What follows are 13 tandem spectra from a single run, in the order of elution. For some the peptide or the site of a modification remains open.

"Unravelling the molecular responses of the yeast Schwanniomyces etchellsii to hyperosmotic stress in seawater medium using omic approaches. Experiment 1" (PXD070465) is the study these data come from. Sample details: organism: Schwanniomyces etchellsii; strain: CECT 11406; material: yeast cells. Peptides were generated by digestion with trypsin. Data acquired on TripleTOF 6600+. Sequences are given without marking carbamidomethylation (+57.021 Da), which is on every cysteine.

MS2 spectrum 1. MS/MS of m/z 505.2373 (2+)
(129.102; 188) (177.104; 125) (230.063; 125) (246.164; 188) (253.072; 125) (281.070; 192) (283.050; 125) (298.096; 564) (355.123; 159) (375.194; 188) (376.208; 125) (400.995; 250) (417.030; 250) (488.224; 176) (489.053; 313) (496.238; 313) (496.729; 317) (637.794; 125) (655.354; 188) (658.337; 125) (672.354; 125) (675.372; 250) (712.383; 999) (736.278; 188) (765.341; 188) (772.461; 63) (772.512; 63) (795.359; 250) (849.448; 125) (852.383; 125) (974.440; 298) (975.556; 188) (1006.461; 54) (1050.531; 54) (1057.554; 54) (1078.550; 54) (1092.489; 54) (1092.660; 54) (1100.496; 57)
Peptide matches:
  CHGFAYVR | fairly confident
Measured neutral mass: 1008.460 Da
Order not fixed by the main ion series: F4-Y6, V7-R8
Matched peaks: 655.354 = y(5) | 712.383 = y(6) | 849.448 = y(7) | 298.096 = b(2) | 355.123 = b(3) | 736.278 = b(6) | 496.238 = precursor-H2O 2+ | 496.729 = precursor-NH3 2+

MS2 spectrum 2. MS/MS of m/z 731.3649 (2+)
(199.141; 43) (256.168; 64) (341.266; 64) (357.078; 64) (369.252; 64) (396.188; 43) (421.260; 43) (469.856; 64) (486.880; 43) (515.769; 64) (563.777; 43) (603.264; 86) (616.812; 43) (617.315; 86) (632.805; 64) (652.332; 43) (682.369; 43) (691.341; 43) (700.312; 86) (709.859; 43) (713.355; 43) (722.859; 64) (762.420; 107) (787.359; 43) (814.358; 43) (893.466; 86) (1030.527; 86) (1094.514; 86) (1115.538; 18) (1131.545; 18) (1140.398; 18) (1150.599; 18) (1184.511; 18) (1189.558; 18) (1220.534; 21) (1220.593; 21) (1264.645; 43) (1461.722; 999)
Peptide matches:
  TGATTHMNQVFVR | confident
Measured neutral mass: 1460.715 Da
Order not fixed by the main ion series: T1-G2, Q9-V10, F11-R13
Matched peaks: 421.260 = y(3) | 762.420 = y(6) | 893.466 = y(7) | 1030.527 = y(8) | 515.769 = y(8) 2+ | 616.812 = y(10) 2+ | 652.332 = y(11) 2+ | 700.312 = b(7) | 814.358 = b(8) | 722.859 = precursor-NH3 2+ | 1461.722 = precursor

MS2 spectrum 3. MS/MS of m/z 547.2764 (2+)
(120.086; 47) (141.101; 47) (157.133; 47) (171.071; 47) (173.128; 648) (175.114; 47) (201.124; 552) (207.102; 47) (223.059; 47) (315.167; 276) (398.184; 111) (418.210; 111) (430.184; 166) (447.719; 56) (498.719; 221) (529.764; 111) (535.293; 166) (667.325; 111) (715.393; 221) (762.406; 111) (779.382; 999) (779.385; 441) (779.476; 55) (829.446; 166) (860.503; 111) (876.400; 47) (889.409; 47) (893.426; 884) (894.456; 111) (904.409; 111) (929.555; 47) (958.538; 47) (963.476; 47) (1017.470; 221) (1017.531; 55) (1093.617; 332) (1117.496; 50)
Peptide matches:
  SINPM(+15.99)GGFVR | fairly confident
Measured neutral mass: 1092.538 Da
Order not fixed by the main ion series: S1-I2, P4-M5, G6-R10
Matched peaks: 535.293 = y(5) | 779.385 = y(7) | 893.426 = y(8) | 201.124 = b(2) | 315.167 = b(3) | 876.400 = y(8)-NH3 | 173.128 = a(2)

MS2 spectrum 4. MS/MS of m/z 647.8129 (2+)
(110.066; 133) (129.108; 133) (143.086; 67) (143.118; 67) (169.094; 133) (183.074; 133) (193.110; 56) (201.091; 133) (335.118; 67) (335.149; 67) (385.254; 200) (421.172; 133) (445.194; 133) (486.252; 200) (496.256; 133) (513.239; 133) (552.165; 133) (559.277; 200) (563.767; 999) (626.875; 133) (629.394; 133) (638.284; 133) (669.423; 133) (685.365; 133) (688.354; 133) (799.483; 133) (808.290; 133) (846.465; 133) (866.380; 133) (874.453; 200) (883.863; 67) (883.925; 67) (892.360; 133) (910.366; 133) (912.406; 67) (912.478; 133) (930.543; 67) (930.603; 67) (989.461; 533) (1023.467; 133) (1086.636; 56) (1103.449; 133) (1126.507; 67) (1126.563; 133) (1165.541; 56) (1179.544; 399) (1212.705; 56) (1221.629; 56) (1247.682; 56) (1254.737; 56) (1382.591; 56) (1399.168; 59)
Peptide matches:
  APHDWSTDLPR | confident
Measured neutral mass: 1293.611 Da
Order not fixed by the main ion series: A1-P2, S6-D8, P10-R11
Matched peaks: 385.254 = y(3) | 688.354 = y(6) | 874.453 = y(7) | 989.461 = y(8) | 1126.507 = y(9) | 563.767 = y(9) 2+ | 910.366 = b(8) | 1023.467 = b(9) | 892.360 = b(8)-H2O

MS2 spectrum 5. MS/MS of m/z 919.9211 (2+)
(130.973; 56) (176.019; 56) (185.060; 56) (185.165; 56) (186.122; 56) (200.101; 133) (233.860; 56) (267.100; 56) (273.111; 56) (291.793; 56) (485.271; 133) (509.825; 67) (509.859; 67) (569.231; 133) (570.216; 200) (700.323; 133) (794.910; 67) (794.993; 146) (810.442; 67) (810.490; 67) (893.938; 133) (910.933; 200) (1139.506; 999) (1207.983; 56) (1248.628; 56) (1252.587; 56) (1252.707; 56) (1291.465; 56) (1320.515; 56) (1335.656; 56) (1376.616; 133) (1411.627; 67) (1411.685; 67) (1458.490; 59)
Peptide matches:
  QASGDGAIPEACTFSTAR | tentative
Measured neutral mass: 1837.828 Da
Matched peaks: 1139.506 = y(10) | 1252.587 = y(11) | 200.101 = b(2) | 700.323 = b(8) | 569.231 = b(7)-H2O | 570.216 = b(7)-NH3 | 910.933 = precursor-H2O 2+

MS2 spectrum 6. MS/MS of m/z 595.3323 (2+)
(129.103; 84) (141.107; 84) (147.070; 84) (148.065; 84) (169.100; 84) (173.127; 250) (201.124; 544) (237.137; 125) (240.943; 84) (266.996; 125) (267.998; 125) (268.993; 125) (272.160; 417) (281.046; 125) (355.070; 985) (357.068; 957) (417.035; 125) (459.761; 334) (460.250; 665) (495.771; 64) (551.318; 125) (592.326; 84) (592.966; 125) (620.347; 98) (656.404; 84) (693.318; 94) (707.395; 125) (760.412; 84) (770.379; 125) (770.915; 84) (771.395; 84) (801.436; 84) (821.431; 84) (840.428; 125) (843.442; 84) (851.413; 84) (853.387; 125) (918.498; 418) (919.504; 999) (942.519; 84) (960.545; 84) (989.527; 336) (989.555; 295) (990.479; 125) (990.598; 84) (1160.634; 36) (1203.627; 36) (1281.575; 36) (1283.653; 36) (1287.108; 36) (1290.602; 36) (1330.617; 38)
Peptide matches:
  TVAPNGVGFTVK | fairly confident
Measured neutral mass: 1188.650 Da
Order not fixed by the main ion series: T1-V2, P4-N5, G6-V7, G8-F9, T10-K12
Matched peaks: 551.318 = y(5) | 707.395 = y(7) | 918.498 = y(9) | 459.761 = y(9) 2+ | 989.555 = y(10) | 201.124 = b(2) | 272.160 = b(3) | 843.442 = b(9) | 129.103 = y(1)-H2O | 173.127 = a(2)

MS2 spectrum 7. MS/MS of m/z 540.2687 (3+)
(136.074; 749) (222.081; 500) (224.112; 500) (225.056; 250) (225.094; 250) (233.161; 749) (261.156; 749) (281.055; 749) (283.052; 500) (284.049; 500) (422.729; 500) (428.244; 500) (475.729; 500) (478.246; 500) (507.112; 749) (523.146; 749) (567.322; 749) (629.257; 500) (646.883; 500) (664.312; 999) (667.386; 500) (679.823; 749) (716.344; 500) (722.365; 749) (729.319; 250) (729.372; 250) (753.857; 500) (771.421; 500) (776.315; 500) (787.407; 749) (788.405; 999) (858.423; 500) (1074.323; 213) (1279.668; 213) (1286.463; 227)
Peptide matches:
  LFKCDPAGYYTGVK | fairly confident
Measured neutral mass: 1617.784 Da
Order not fixed by the main ion series: L1-F2, K3-D5, G8-Y9, Y10-K14
Matched peaks: 567.322 = y(5) | 787.407 = y(7) | 858.423 = y(8) | 478.246 = y(9) 2+ | 679.823 = y(12) 2+ | 261.156 = b(2) | 664.312 = b(5) | 233.161 = a(2) | 136.074 = imm. Y

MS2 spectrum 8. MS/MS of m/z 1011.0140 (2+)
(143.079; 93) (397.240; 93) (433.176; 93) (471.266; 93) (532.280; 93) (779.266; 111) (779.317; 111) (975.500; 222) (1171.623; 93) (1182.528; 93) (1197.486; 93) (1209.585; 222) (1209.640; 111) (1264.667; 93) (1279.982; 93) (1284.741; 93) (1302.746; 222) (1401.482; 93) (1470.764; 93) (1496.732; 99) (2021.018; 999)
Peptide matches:
  ASGAYTGEISPEQVKDLGAK | tentative
Measured neutral mass: 2020.013 Da
Matched peaks: 1171.623 = y(11) | 1284.741 = y(12) | 1470.764 = y(14) | 975.500 = y(19) 2+ | 2021.018 = precursor

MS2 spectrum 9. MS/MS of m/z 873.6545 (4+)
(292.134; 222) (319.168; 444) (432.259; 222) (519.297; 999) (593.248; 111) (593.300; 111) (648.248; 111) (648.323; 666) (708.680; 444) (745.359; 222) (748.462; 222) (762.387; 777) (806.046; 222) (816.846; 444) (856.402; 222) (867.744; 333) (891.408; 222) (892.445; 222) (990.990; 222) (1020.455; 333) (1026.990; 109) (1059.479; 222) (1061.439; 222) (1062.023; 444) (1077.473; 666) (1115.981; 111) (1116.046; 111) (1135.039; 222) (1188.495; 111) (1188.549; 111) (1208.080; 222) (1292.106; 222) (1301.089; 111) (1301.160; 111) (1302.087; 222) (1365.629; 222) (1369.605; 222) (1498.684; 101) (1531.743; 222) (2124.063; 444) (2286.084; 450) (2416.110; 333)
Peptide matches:
  FGSLYFDKDVASEHRLDAAYEGEENESLSGR | fairly confident
Measured neutral mass: 3490.589 Da
Order not fixed by the main ion series: F1-S3, L4-D17, S29-R31
Matched peaks: 319.168 = y(3) | 432.259 = y(4) | 519.297 = y(5) | 648.323 = y(6) | 762.387 = y(7) | 891.408 = y(8) | 1020.455 = y(9) | 1077.473 = y(10) | 1369.605 = y(12) | 292.134 = b(3) | 990.990 = b(17) 2+ | 1062.023 = b(19) 2+ | 2286.084 = b(20) | 1208.080 = b(21) 2+ | 1301.089 = b(23) 2+ | 867.744 = b(23) 3+ | 1365.629 = b(24) 2+ | 745.359 = y(7)-NH3 | 1059.479 = y(10)-H2O | 1188.495 = y(11)-H2O | 1115.981 = y(20)-H2O 2+ | 1135.039 = b(20)-NH3 2+ | 1292.106 = b(23)-H2O 2+

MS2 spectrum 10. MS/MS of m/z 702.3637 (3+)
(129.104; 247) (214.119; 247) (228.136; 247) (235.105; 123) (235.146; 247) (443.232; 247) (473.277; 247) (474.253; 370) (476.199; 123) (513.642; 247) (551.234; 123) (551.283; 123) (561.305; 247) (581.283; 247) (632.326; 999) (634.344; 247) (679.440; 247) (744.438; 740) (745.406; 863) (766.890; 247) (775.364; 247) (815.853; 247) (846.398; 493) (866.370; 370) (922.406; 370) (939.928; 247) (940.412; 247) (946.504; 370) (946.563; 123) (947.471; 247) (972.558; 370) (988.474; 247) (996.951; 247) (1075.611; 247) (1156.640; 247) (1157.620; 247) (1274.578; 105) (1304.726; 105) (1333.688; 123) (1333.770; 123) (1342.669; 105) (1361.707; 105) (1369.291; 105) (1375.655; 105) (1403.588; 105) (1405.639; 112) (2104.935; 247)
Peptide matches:
  VNPDKASEFATSLLASPETK | fairly confident
Measured neutral mass: 2104.069 Da
Order not fixed by the main ion series: V1-N2, P3-F9, A10-L13, A15-S16, P17-K20
Matched peaks: 474.253 = y(4) | 632.326 = y(6) | 745.406 = y(7) | 946.504 = y(18) 2+ | 214.119 = b(2) | 988.474 = b(9) | 1342.669 = b(13)-H2O

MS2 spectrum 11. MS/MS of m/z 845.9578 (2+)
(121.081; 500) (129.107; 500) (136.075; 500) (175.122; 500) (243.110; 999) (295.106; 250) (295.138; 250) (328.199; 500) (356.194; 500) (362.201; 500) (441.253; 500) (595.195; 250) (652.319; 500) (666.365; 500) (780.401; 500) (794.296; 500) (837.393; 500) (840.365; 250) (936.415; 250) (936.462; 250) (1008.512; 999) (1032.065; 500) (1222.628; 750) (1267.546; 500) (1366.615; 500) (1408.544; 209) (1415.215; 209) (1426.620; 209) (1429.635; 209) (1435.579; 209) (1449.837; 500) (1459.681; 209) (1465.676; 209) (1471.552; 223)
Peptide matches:
  NQLITIENVNLTYR | fairly confident
Measured neutral mass: 1689.901 Da
Order not fixed by the main ion series: N1-Q2, T5-I6, E7-V9, N10-Y13
Matched peaks: 175.122 = y(1) | 666.365 = y(5) | 1008.512 = y(8) | 1222.628 = y(10) | 243.110 = b(2) | 356.194 = b(3) | 328.199 = a(3) | 136.075 = imm. Y

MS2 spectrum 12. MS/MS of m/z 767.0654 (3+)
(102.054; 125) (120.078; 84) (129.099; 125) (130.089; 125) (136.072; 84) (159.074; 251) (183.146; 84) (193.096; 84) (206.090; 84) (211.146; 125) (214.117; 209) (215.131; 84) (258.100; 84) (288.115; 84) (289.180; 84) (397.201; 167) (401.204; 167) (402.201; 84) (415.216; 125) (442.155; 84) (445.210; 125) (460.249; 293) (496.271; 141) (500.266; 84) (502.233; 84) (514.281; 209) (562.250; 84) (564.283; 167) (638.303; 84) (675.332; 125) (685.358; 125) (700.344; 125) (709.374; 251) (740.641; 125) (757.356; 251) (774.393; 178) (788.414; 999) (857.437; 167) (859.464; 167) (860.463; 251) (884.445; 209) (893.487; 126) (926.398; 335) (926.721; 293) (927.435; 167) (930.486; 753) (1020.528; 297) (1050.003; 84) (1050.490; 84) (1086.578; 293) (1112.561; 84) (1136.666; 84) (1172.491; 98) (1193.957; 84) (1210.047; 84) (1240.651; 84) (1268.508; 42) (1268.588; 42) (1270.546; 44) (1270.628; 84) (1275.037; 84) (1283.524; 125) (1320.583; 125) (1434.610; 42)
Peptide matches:
  VTAEIPSAPFAEGVAAPLTESNK | fairly confident
Measured neutral mass: 2298.174 Da
Order not fixed by the main ion series: V1-E4, P6-E12, P17-K23
Matched peaks: 788.414 = y(7) | 859.464 = y(8) | 930.486 = y(9) | 1086.578 = y(11) | 401.204 = b(4) | 514.281 = b(5) | 1270.628 = b(13) | 130.089 = y(1)-NH3 | 884.445 = y(18)-H2O 2+ | 496.271 = b(5)-H2O | 415.216 = internal-TAEI | 445.210 = internal-PFAE | 502.233 = internal-PFAEG | 102.054 = imm. E

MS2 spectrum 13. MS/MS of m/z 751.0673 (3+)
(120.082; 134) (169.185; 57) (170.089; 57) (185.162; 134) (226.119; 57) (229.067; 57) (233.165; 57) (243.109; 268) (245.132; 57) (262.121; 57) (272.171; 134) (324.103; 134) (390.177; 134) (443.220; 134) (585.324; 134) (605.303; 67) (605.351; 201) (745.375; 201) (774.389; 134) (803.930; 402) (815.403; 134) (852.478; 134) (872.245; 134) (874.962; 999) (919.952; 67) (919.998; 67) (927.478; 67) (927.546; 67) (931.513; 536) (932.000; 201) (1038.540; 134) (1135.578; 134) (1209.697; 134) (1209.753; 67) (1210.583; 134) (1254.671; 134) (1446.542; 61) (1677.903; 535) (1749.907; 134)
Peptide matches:
  GANFLAATTLRPGVSDLTGSFR | fairly confident
Measured neutral mass: 2250.180 Da
Order not fixed by the main ion series: G1-N3, T8-R11, G13-R22
Matched peaks: 1038.540 = y(10) | 1135.578 = y(11) | 803.930 = y(15) 2+ | 1677.903 = y(16) | 874.962 = y(17) 2+ | 931.513 = y(18) 2+ | 243.109 = b(3) | 390.177 = b(4) | 262.121 = internal-NF | 120.082 = imm. F